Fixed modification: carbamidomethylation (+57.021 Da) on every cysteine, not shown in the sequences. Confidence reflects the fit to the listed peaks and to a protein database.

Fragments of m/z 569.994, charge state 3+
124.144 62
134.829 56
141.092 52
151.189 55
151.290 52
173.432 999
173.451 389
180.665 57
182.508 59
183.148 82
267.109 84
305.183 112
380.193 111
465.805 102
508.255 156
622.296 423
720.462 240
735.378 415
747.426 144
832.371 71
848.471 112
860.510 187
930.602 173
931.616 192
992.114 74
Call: [Acetyl]-SHLQNLLLDTLLGTK
Assignment confidence: 99%
Modifications: acetylation on the N-terminus
Chemical formula: C76H130N20O24
Theoretical neutral mass: 1706.9567 Da
Explained intensity: 39%
Bonds covered: 8 of 14
Observed mass: 1706.960 Da
Order not fixed by the main ion series: S1-H2, D9-L12, G13-K15
Ions assigned: 267.11 b_2, 305.18 y_3, 380.19 b_3, 508.26 b_4, 622.30 b_5, 735.38 b_6, 747.43 y_7, 848.47 b_7, 860.51 y_8

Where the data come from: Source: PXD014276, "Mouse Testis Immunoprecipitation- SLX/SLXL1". The sample was taken from Mus musculus. The enzyme used for digestion was trypsin. Precursors were fragmented using HCD.